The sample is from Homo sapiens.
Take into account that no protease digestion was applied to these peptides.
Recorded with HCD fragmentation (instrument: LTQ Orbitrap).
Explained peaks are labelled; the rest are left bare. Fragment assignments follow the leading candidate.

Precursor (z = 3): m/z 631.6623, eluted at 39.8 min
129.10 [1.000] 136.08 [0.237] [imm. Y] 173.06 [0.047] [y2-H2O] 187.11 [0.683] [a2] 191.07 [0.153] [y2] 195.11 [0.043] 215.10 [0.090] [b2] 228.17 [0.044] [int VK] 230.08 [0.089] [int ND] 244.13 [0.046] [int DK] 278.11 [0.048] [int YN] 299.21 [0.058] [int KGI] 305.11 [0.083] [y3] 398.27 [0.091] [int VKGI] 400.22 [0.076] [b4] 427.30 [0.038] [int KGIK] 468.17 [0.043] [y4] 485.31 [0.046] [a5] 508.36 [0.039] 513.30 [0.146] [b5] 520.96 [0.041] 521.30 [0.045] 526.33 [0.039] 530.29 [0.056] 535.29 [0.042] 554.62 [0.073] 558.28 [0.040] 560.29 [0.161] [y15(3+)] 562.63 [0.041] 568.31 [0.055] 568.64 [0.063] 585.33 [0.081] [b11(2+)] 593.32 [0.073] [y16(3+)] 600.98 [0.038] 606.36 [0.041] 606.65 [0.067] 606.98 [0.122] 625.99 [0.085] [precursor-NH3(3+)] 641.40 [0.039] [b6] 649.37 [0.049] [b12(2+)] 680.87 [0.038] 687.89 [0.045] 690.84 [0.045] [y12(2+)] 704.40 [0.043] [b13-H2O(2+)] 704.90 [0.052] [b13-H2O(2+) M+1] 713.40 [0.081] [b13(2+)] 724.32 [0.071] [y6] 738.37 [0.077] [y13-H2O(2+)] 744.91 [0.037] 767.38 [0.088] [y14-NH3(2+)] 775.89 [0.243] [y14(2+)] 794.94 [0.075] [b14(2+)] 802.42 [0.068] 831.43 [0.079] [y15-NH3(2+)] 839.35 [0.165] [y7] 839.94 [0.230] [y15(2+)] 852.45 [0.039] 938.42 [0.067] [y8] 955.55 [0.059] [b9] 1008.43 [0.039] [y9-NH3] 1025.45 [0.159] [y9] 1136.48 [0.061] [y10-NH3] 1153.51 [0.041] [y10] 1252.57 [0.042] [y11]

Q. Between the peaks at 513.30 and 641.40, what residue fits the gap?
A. The match is lysine (K): gap 128.10, residue mass 128.09.

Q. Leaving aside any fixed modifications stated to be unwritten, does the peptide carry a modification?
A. Modifications to report: none.

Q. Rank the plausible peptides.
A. DVKGIKVQSVDKQYNDG
Reliability: 99%